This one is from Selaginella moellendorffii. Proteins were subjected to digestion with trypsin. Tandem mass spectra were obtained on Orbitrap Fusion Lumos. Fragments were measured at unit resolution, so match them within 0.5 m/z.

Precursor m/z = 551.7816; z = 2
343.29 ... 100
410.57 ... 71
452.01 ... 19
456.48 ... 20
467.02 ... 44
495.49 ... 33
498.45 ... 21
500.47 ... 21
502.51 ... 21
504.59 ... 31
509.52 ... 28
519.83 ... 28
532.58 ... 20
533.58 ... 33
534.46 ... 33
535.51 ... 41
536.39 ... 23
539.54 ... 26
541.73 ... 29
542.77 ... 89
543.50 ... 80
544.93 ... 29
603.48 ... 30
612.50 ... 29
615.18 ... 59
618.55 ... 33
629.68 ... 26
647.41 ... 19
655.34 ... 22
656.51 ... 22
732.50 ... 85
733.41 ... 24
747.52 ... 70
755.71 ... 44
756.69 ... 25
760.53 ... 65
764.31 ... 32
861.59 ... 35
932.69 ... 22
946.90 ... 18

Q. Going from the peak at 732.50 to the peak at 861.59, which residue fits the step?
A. The difference is 129.09, which corresponds to glutamate (E), residue mass 129.04.

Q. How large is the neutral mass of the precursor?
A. From (m/z − 1.00728) × 2 we get 1101.549 Da.

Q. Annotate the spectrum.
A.
y3 +PAR 343.29
y4 +I 456.48
y5 +M(ox) 603.48
y6 +E 732.50
y7 +E 861.59
y8 +A 932.69
y8++ 467.02
y9++ +G 495.49
b5 500.47
b6 +M(ox) 647.41
b7 +I 760.53
prec-H2O++ 542.77
y6 isotope 733.41

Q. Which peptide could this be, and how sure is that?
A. LGAEEM(ox)IPAR 0.99